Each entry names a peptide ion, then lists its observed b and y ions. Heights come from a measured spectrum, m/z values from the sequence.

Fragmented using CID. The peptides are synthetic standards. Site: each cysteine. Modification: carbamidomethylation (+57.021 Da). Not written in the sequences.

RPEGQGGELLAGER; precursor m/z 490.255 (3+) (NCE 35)
175.119=2 = y1
181.095=1 = y3++
216.614=1 = y4++
254.161=2 = b2
273.156=7 = y5++
284.646=1 = b5++
304.162=5 = y2
313.156=1 = b6++
329.698=8 = y6++
341.667=2 = b7++
361.183=91 = y3
383.204=1 = b3
394.219=1 = y7++
406.188=17 = b8++
422.730=1 = y8++
432.220=89 = y4
440.225=1 = b4
451.241=1 = y9++
462.730=70 = b9++
515.270=1 = y10++
543.781=1 = y11++
545.304=43 = y5
554.791=100 = b11++
568.284=1 = b5
583.302=10 = b12++
608.302=2 = y12++
625.305=1 = b6
647.823=4 = b13++
658.388=8 = y6
682.327=1 = b7
787.431=1 = y7
811.369=10 = b8
844.452=1 = y8
901.474=1 = y9
924.453=9 = b9
1037.537=1 = b10

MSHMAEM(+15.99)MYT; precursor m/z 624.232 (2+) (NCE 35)
219.080=1 = b2
283.129=5 = y2
344.133=1 = b6++
356.139=1 = b3
414.169=1 = y3
417.651=1 = b7++
483.171=9 = b8++
487.179=1 = b4
515.196=1 = y8++
558.216=3 = b5
561.205=3 = y4
564.703=100 = b9++
687.259=5 = b6
690.247=1 = y5
761.284=1 = y6
834.294=8 = b7
892.325=1 = y7
965.335=25 = b8
1029.384=1 = y8
1116.416=1 = y9
1128.398=6 = b9

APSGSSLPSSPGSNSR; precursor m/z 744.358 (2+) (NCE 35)
256.129=1 = b3
262.151=1 = y2
313.151=1 = b4
376.194=1 = y3
396.186=1 = y8++
400.183=1 = b5
444.712=1 = y9++
463.226=1 = y4
487.215=1 = b6
501.254=1 = y10++
520.247=1 = y5
588.286=1 = y12++
600.299=16 = b7
616.797=1 = y13++
617.300=18 = y6
660.313=1 = y14++
697.352=1 = b8
704.332=5 = y7
708.839=6 = y15++
784.384=1 = b9
791.364=3 = y8
871.416=5 = b10
888.417=100 = y9
968.468=1 = b11
1001.501=7 = y10
1025.490=1 = b12
1088.533=6 = y11
1112.522=1 = b13
1175.565=2 = y12
1226.565=1 = b14
1232.587=2 = y13
1313.597=1 = b15
1319.619=2 = y14
1416.671=1 = y15

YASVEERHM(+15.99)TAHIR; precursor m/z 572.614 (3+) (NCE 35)
175.119=2 = y1
213.135=1 = y3++
235.108=9 = b2
288.203=1 = y2
299.177=1 = y5++
322.140=3 = b3
372.695=1 = y6++
418.201=1 = b7++
421.208=1 = b4
425.262=3 = y3
441.224=3 = y7++
486.730=3 = b8++
496.299=3 = y4
519.275=11 = y8++
550.251=5 = b5
583.796=10 = y9++
597.347=4 = y5
646.290=1 = b11++
648.317=31 = y10++
679.293=1 = b6
697.852=18 = y11++
741.368=100 = y12++
744.382=6 = y6
771.362=15 = b13++
776.886=18 = y13++
835.394=1 = b7
881.441=1 = y7
972.453=1 = b8
1220.536=1 = b10

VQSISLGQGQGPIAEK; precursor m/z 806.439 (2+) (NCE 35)
228.134=1 = b2
276.155=5 = y2
315.166=6 = b3
347.193=18 = y3
400.219=1 = y8++
428.250=5 = b4
460.277=2 = y4
464.248=2 = y9++
515.282=3 = b5
549.301=2 = y11++
557.329=19 = y5
592.817=12 = y12++
614.351=52 = y6
628.366=11 = b6
649.359=8 = y13++
685.388=5 = b7
692.875=21 = y14++
742.409=13 = y7
756.904=6 = y15++
799.431=42 = y8
813.446=3 = b8
870.468=5 = b9
927.489=17 = y9
984.511=100 = y10
998.527=25 = b10
1055.548=13 = b11
1097.595=30 = y11
1152.601=1 = b12
1184.627=67 = y12
1265.685=32 = b13
1297.711=11 = y13
1336.722=16 = b14
1384.743=28 = y14
1465.765=20 = b15

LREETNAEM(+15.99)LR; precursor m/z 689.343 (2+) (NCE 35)
270.192=17 = b2
288.203=12 = y2
315.166=1 = b5++
318.163=1 = y5++
372.188=8 = b6++
375.184=1 = y6++
399.235=15 = b3
407.706=1 = b7++
425.708=1 = y7++
435.238=29 = y3
472.228=4 = b8++
490.229=1 = y8++
528.278=58 = b4
545.745=5 = b9++
564.281=9 = y4
602.287=2 = b10++
629.325=10 = b5
632.801=11 = y10++
635.318=38 = y5
743.368=17 = b6
749.361=12 = y6
814.405=21 = b7
850.409=45 = y7
943.448=100 = b8
979.451=17 = y8
1090.483=25 = b9
1108.494=41 = y9
1203.567=17 = b10

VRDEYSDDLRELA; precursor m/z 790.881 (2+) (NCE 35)
256.177=1 = b2
332.182=1 = y3
371.204=6 = b3
375.674=1 = b6++
416.214=1 = y7++
433.188=1 = b7++
488.283=2 = y4
490.701=1 = b8++
500.246=6 = b4
541.262=1 = y9++
547.243=1 = b9++
601.367=96 = y5
625.294=10 = b10++
663.296=2 = y11++
663.310=2 = b5
689.815=9 = b11++
716.394=28 = y6
741.347=2 = y12++
746.357=9 = b12++
750.342=3 = b6
831.421=2 = y7
865.369=37 = b7
918.453=5 = y8
980.396=100 = b8
1081.516=10 = y9
1093.480=4 = b9
1210.559=6 = y10
1249.581=1 = b10
1325.586=7 = y11
1378.623=1 = b11

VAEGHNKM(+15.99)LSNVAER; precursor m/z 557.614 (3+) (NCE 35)
171.113=10 = b2
175.119=7 = y1
188.103=1 = y3++
300.155=4 = b3
304.162=5 = y2
338.175=1 = y6++
357.177=3 = b4
368.690=3 = b7++
375.199=52 = y3
442.208=19 = b8++
468.234=10 = y8++
474.267=37 = y4
494.236=11 = b5
498.750=34 = b9++
532.282=11 = y9++
542.266=30 = b10++
588.310=52 = y5
589.303=39 = y10++
599.288=11 = b11++
608.279=9 = b6
648.822=30 = b12++
657.833=18 = y11++
675.342=67 = y6
684.340=3 = b13++
686.344=60 = y12++
736.374=26 = b7
748.862=13 = b14++
750.865=100 = y13++
786.383=53 = y14++
788.426=31 = y7
883.409=3 = b8
935.461=7 = y8
996.493=2 = b9
1063.556=1 = y9
1083.525=1 = b10
1177.599=1 = y10
1197.568=1 = b11
1296.636=1 = b12

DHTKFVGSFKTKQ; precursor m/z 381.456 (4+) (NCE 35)
127.050=1 = b2++
138.089=1 = y2++
147.076=3 = y1
161.417=1 = b4+++
188.613=5 = y3++
241.622=7 = b4++
253.093=43 = b2
265.817=1 = y7+++
275.171=7 = y2
291.480=3 = b8+++
298.840=5 = y8+++
315.156=16 = b5++
326.195=5 = y5++
340.503=1 = b9+++
354.141=16 = b3
364.690=15 = b6++
369.711=15 = y6++
376.219=1 = y3
383.201=1 = b10+++
390.561=8 = y10+++
393.201=2 = b7++
398.222=67 = y7++
416.884=3 = b11+++
424.243=77 = y11+++
436.717=6 = b8++
447.756=100 = y8++
459.582=21 = b12+++
469.930=14 = y12+++
482.236=13 = b4
504.314=9 = y4
510.251=5 = b9++
521.290=27 = y9++
574.298=8 = b10++
585.338=1 = y10++
624.822=1 = b11++
629.304=2 = b5
651.382=3 = y5
688.870=1 = b12++
704.391=1 = y12++
728.373=1 = b6
738.414=2 = y6
785.394=1 = b7
795.436=5 = y7
872.426=1 = b8
894.504=1 = y8
1019.495=1 = b9